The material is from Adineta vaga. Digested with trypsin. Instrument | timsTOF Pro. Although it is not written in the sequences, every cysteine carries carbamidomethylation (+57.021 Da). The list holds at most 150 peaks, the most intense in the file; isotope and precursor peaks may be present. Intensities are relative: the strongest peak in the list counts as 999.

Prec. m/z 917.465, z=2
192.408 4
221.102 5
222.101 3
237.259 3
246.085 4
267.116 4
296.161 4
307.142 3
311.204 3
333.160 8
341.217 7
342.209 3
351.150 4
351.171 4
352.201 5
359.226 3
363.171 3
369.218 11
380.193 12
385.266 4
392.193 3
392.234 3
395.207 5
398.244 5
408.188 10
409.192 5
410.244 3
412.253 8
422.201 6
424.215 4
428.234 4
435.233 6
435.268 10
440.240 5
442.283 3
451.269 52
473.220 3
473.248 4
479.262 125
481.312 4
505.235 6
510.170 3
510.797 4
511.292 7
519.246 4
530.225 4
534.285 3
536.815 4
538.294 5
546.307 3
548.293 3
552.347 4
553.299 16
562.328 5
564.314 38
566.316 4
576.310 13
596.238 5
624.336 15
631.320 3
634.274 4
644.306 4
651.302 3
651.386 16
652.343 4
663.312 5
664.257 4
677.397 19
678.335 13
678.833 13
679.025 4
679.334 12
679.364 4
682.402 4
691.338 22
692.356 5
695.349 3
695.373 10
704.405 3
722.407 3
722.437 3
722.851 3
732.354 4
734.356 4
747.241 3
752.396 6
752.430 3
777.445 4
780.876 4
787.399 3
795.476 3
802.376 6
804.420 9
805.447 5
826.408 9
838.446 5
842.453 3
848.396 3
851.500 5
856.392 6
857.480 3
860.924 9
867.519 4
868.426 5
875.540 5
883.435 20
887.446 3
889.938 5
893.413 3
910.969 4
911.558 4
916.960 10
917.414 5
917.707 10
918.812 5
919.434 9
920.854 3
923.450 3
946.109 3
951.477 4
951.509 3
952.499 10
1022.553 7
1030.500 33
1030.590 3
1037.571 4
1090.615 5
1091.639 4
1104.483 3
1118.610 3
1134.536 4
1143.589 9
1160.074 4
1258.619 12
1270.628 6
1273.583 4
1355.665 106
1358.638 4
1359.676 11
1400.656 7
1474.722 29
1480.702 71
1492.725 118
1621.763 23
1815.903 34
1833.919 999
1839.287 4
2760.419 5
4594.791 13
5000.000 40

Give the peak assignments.
ion	m/z
y3	435.268
y4	564.314
y6	826.408
y7	883.435
y8	1030.500
y9	1143.589
y10	1258.619
y11	1355.665
y11++	678.335
y12	1492.725
y13	1621.763
b4	479.262
b5	576.310
b6	691.338
b7	804.420
b11	1270.628
y4-H2O	546.307
y12-H2O	1474.722
y13-H2O++	802.376
a4	451.269
parent	1833.919
int(LEH)	380.193
y11++ isotope	678.833
y11++ 2nd isotope	679.334

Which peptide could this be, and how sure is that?
VLEHPDIFGFDEFLR
Estimated probability: 99%
Not ruled out: none close

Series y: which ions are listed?
y3, y4, y6, y7, y8, y9, y10, y11, y12 and y13.

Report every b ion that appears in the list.
b4, b5, b6, b7 and b11.

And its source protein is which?
PCI domain-containing protein (EDS130_LOCUS29620, A0A815C4U8, Adineta ricciae), residues 28 to 42 (shared; other genes: 4).

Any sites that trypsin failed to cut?
Count: 0.